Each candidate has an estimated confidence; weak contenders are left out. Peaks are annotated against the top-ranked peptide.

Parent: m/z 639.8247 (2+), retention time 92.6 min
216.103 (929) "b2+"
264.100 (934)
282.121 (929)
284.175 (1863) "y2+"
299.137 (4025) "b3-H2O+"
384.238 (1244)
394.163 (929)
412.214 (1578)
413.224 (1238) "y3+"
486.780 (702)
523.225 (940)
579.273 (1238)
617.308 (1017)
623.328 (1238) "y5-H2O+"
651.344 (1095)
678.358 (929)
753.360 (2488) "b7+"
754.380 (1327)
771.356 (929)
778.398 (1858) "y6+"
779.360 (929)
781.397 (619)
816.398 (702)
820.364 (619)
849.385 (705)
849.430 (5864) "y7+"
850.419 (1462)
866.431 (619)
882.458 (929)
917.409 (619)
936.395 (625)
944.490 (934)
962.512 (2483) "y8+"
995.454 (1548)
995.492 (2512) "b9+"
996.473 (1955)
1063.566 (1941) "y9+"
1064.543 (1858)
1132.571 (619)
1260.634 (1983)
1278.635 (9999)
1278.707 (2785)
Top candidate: [+57.0215]-GTTIAHDIEHK
Estimated confidence: leaning, 70%
Competing matches: none of these [doubtful, 30%]

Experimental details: Experimental condition: organism: Helicobacter pylori. Proteins were subjected to digestion with trypsin.